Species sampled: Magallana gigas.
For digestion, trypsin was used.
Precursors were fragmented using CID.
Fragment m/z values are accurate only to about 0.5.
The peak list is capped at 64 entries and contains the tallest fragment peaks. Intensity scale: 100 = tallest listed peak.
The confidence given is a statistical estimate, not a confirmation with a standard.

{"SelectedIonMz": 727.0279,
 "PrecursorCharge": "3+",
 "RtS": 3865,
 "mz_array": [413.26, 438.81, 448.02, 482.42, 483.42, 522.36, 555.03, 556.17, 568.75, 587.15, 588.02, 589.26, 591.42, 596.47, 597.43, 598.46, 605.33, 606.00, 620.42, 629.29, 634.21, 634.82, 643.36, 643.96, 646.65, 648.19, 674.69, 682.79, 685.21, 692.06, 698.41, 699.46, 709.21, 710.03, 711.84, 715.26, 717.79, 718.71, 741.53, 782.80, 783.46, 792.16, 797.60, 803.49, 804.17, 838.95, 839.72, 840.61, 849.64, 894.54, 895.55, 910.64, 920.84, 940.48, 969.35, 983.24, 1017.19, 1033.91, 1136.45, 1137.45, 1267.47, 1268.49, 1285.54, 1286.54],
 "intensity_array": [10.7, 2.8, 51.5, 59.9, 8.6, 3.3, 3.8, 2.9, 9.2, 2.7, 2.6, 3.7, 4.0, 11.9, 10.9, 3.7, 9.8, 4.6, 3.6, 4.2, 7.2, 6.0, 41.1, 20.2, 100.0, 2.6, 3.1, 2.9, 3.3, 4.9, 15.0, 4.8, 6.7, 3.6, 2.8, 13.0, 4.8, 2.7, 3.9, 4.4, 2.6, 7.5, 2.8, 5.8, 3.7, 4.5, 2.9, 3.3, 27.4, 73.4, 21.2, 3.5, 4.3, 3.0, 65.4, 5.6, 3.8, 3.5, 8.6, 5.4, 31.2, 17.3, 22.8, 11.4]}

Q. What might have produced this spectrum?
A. ELPYAEQHWMPVTDPPLR (99%)

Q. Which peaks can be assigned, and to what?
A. 482.42 -> y4 | 698.41 -> y6 | 797.60 -> y7 | 894.54 -> y8 | 448.02 -> y8^2 | 838.95 -> y14^2 | 969.35 -> y16^2 | 646.65 -> y16^3 | 1285.54 -> b10 | 643.36 -> b10^2 | 692.06 -> b11^2 | 741.53 -> b12^2 | 849.64 -> b14^2 | 1136.45 -> b9-H2O | 568.75 -> b9-H2O^2 | 483.42 -> y4 13C | 699.46 -> y6 13C | 895.55 -> y8 13C | 1137.45 -> b9-H2O 13C | 1286.54 -> b10 13C

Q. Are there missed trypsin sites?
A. No missed cleavages.

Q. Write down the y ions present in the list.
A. y4, y6, y7, y8, y14 and y16.